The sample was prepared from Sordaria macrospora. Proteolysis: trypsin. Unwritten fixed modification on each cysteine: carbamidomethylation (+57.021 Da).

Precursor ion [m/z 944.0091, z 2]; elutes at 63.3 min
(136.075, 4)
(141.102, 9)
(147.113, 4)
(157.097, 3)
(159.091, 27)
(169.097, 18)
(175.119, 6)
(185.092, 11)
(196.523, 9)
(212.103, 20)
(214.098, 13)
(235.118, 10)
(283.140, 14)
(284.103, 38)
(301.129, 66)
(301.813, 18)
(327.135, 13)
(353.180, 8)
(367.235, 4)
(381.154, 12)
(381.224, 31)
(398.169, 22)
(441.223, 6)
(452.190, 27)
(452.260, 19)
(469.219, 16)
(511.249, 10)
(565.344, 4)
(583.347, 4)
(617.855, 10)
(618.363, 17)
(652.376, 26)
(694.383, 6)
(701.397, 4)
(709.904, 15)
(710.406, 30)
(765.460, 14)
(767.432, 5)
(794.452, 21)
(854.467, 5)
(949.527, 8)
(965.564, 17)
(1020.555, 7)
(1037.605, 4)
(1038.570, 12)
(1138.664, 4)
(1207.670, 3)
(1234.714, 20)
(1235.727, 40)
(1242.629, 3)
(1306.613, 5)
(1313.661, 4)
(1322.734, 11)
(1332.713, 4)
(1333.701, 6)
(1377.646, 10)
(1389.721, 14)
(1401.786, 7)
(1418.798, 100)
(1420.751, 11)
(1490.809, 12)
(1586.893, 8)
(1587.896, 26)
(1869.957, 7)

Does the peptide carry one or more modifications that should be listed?
Negative.

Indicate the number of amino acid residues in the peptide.
Residues: 18.

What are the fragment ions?
mz,ion
141.10,int. PA-CO
147.11,y1
157.10,int. PS-CO
159.09,immonium W
169.10,int. PA
185.09,int. PS
212.10,int. NP
235.12,int. PH
283.14,int. NPA
284.10,b2-NH3
301.13,b2
353.18,int. PAPS
381.15,b3-NH3
381.22,y3
441.22,a4
452.19,b4-NH3
452.26,y4
469.22,b4
565.34,y5
583.35,int. PTASLL
617.86,y12++
652.38,y6
709.90,y14++
765.46,y7
1234.71,y12
1418.80,y14
1586.89,y16

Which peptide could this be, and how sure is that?
WNPAPSPTASLLSIAPHK [secure, 99%]

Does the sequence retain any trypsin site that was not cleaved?
Missed cleavages: none.

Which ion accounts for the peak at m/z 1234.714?
m/z 1234.714 is assigned as y12, that is, the last 12 residues (PTASLLSIAPHK), charge 1+.

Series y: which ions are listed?
y1, y3, y4, y5, y6, y7, y12, y14 and y16.

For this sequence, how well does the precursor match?
Computed m/z 944.0098, giving -0.7 ppm error.